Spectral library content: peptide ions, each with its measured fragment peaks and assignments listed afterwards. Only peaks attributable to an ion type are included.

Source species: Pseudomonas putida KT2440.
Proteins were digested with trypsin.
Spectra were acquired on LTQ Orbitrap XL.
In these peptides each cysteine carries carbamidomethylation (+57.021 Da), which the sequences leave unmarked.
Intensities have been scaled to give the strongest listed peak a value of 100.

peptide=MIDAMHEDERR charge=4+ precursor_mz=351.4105
104.053	67	immonium M
110.071	43	immonium H
175.119	52	y1
217.136	23	a2
230.635	100	y3^2+
421.198	40	y6^2+
486.717	18	y7^2+
522.237	57	y8^2+
579.751	69	y9^2+
Probability: 99%